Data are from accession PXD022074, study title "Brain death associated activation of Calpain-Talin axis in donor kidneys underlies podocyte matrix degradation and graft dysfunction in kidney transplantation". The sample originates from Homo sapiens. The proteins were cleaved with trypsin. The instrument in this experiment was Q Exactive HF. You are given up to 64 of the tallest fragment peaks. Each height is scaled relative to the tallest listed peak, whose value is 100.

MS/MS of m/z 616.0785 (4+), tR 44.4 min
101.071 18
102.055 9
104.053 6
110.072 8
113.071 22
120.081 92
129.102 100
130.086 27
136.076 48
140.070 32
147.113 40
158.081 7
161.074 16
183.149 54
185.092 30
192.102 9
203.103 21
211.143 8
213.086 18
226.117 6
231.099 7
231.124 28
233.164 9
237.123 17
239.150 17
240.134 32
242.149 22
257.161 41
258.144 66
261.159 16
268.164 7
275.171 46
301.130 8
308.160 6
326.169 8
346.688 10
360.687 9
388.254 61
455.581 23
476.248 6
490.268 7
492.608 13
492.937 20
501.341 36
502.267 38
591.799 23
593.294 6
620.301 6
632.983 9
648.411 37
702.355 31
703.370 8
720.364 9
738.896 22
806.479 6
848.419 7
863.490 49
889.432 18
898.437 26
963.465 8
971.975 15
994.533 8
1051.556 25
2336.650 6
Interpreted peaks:
| m/z | ion |
|---|---|
| 101.071 | imm Q |
| 102.055 | a1 |
| 104.053 | imm M |
| 110.072 | imm H |
| 120.081 | imm F |
| 129.102 | y1-18 |
| 130.086 | y1-17 |
| 136.076 | imm Y |
| 147.113 | y1 |
| 183.149 | internal-PI-28 |
| 203.103 | a2 |
| 211.143 | internal-PI |
| 213.086 | b2-18 |
| 231.099 | b2 |
| 233.164 | internal-FI-28 |
| 242.149 | internal-IQ |
| 257.161 | y2-18 |
| 258.144 | y2-17 |
| 261.159 | internal-FI |
| 268.164 | internal-PIG |
| 275.171 | y2 |
| 301.130 | internal-HY |
| 326.169 | b3-18 |
| 360.687 | b6-18^2+ |
| 388.254 | y3 |
| 501.341 | y4 |
| 591.799 | b10-18^2+ |
| 648.411 | y5 |
| 720.364 | b6-18 |
| 806.479 | y7 |
| 848.419 | b16-17^2+ |
| 863.490 | y8 |
| 898.437 | b17-18^2+ |
| 971.975 | b18-18^2+ |
| 994.533 | y9 |
| 1051.556 | y10 |
ID: ETLEKHYGNKPIGMGGTFIIQK - 90%
Theoretical neutral mass: 2460.2835 Da; Error: +0.6 ppm; Explained intensity: 69%; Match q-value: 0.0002; Observed mass: 2460.285 Da; Order not fixed by the main ion series: E1-T2, L3-I12, G16-T17